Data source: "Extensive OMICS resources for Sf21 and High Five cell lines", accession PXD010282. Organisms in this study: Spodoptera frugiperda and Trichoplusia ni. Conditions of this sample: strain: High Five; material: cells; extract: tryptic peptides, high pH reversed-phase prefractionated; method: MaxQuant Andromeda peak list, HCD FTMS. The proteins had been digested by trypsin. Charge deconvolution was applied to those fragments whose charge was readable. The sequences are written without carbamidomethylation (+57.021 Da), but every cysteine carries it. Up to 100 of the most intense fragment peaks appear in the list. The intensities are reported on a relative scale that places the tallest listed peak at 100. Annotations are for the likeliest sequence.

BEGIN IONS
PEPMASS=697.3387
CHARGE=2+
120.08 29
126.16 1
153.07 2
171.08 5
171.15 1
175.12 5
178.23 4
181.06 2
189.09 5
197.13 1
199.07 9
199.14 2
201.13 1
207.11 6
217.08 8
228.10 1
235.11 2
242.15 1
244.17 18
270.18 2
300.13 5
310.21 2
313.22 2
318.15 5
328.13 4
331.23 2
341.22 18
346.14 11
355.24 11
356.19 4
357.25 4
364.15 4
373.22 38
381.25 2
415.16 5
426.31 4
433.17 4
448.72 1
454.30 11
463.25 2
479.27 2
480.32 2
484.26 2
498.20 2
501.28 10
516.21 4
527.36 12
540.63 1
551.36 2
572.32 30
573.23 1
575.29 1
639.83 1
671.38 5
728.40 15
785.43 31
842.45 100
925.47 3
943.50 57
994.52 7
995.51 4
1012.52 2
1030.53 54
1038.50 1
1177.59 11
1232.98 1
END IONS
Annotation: 175.12 (y1 +R), 373.22 (y3 +PT), 501.28 (y4 +Q), 572.32 (y5 +A), 671.38 (y6 +V), 728.40 (y7 +G), 785.43 (y8 +G), 842.45 (y9 +G), 943.50 (y10 +T), 1030.53 (y11 +S), 1177.59 (y12 +F), 217.08 (b2 +ES), 364.15 (b3 +F), 356.19 (y3-NH3), 484.26 (y4-NH3), 463.25 (y10-H2O(2+)), 1012.52 (y11-H2O), 199.07 (b2-H2O), 346.14 (b3-H2O), 433.17 (b4-H2O), 189.09 (a2), 207.11 (internal-SF-CO), 235.11 (internal-SF), 120.08 (immonium F)
Top hit: ESFSTGGGVAQPTR (confidence 99%)
Modified residues: none; Calculated monoisotopic mass: 1392.6634 Da; Share of listed intensity explained: 73%; Bond coverage: 11 of 13; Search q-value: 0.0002; Source protein: Protein mini spindles isoform X1 (LOC113499822, A0A7E5W6N2); Taxon: Trichoplusia ni; Stretches of unproven order: E1-S2, P12-T13